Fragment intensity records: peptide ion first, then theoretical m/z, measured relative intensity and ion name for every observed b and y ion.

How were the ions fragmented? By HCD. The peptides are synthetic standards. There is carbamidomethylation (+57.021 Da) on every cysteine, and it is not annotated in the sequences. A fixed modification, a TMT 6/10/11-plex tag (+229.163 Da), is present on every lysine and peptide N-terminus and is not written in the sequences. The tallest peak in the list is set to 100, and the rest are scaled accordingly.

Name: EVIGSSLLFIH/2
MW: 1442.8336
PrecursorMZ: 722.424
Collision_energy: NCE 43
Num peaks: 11
156.077 100 y1
269.161 10 y2
359.213 16 b1
458.281 20 b2
571.365 16 b3
628.387 12 b4
715.419 16 b5
802.451 60 b6
915.535 56 b7
1028.619 39 b8
1175.687 7 b9

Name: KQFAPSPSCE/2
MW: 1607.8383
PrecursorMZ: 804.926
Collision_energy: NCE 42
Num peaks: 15
148.060 4 y1
308.091 100 y2
395.123 25 y3
492.176 56 y4
515.826 24 b5++
559.342 36 b6++
579.208 10 y5
587.428 93 b1
651.385 3 b8++
676.261 6 y6
715.487 87 b2
862.555 78 b3
933.592 50 b4
1030.645 4 b5
1117.677 8 b6

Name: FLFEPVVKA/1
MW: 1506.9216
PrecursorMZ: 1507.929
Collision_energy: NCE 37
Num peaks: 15
377.239 89 b1
447.313 38 y2
490.323 92 b2
546.381 36 y3
637.391 74 b3
645.450 3 y4
742.502 80 y5
766.434 100 b4
863.486 32 b5
871.545 8 y6
962.555 29 b6
1018.613 6 y7
1061.623 12 b7
1131.698 3 y8
1418.881 5 b8

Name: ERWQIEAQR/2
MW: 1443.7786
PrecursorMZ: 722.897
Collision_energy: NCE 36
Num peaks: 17
175.119 100 y1
359.213 12 b1
374.215 52 y3
515.314 14 b2
536.293 33 b6++
543.794 27 y8++
571.811 14 b7++
616.341 13 y5
635.841 42 b8++
701.393 14 b3
744.400 9 y6
829.452 6 b4
930.479 31 y7
1071.578 34 b6
1086.580 6 y8
1142.616 12 b7
1270.674 42 b8

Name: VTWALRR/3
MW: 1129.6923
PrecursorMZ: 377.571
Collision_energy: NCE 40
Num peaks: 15
166.114 1 y2++
175.119 100 y1
222.656 3 y3++
258.174 3 y4++
329.239 61 b1
331.220 2 y2
351.214 6 y5++
401.738 11 y6++
430.286 51 b2
444.304 3 y3
515.341 7 y4
616.366 9 b3
687.403 6 b4
701.421 3 y5
802.468 4 y6

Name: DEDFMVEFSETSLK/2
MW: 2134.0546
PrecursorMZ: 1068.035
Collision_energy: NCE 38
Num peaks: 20
345.197 29 b1
376.276 65 y1
474.240 19 b2
489.360 16 y2
576.392 20 y3
589.267 100 b3
677.440 19 y4
736.335 47 b4
806.482 10 y5
867.376 56 b5
893.514 15 y6
966.444 35 b6
1040.583 15 y7
1095.487 29 b7
1169.625 15 y8
1242.555 9 b8
1268.694 7 y9
1399.734 4 y10
1458.630 4 b10
1546.802 4 y11

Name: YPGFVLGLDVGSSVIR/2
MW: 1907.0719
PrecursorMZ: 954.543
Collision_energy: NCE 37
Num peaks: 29
175.119 27 y1
288.203 4 y2
387.271 2 y3
393.234 100 b1
490.286 3 b2
547.308 7 b3
561.336 3 y5
618.357 10 y6
694.376 21 b4
717.425 86 y7
758.430 3 y15++
793.445 22 b5
832.452 12 y8
906.529 11 b6
945.536 10 y9
963.550 9 b7
1002.558 27 y10
1076.634 4 b8
1115.642 25 y11
1191.661 16 b9
1214.710 11 y12
1290.729 3 b10
1347.751 2 b11
1361.779 4 y13
1418.800 8 y14
1434.783 1 b12
1515.853 89 y15
1521.815 1 b13
1733.968 3 b15